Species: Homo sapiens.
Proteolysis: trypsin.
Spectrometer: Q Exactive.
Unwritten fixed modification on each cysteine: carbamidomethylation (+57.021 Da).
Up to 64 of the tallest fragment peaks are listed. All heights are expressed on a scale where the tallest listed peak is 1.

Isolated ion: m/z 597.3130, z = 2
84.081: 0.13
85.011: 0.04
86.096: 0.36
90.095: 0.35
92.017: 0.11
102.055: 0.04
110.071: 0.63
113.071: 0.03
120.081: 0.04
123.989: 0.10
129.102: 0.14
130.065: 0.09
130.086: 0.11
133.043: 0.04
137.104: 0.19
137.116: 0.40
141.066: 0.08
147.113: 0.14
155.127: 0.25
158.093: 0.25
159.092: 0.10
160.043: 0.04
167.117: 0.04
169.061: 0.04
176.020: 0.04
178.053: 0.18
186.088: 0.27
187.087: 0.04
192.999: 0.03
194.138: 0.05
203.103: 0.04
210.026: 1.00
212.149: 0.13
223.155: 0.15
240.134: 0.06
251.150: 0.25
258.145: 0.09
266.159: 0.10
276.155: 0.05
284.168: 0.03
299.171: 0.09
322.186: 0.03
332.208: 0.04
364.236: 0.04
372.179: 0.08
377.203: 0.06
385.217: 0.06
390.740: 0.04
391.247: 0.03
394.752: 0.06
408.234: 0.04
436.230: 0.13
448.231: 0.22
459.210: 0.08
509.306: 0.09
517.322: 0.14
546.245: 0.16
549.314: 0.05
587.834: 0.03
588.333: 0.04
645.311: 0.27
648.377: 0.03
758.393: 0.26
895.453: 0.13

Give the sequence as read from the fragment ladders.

Precursor m/z = 597.3130, charge = 2+, neutral mass = 1192.611 Da.

The y ions, taken from the C-terminus, build up from water plus a proton (19.018):
y1 155.127: +136.109 = K(+8.01)
y2 212.149: +57.022 = G
y3 372.179: +160.030 = C(+57.02)
y4 459.210: +87.031 = S
y5 546.245: +87.035 = S
y6 645.311: +99.066 = V
y7 758.393: +113.082 = L/I
y8 895.453: +137.060 = H
Gap between the last y ion and the whole peptide (MH+): 298.17 = an unresolved gap

Here is the b series, read from the N-terminus and starting from a proton (1.007):
b2 186.088: +185.081 = possibly A + N, or G + Q
b3 299.171: +113.083 = L/I
b4 436.230: +137.059 = H
b5 549.314: +113.084 = L/I
b6 648.377: +99.063 = V

Putting the steps together: (185.081 Da)LHLVSSCGK(+8). This is not a full sequence. Mass does not tell L from I, so L stands for either.

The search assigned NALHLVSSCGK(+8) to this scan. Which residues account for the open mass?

185.081 Da is NA, whose residues add up to 185.080.
The peptide's calculated mass is 1192.611 Da.

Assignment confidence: 99%
What each peak is: 86.096 [immonium L/I] | 110.071 [immonium H] | 133.043 [immonium C(cam)] | 137.116 [y1-H2O] | 155.127 [y1] | 158.093 [a2] | 169.061 [b2-NH3] | 186.088 [b2] | 194.138 [y2-H2O] | 212.149 [y2] | 223.155 [internal LH-CO] | 251.150 [internal LH] | 266.159 [b5-H2O²⁺] | 299.171 [b3] | 322.186 [internal ALH] | 364.236 [internal LHL] | 372.179 [y3] | 408.234 [a4] | 436.230 [b4] | 448.231 [y8²⁺] | 459.210 [y4] | 546.245 [y5] | 549.314 [b5] | 645.311 [y6] | 648.377 [b6] | 758.393 [y7] | 895.453 [y8]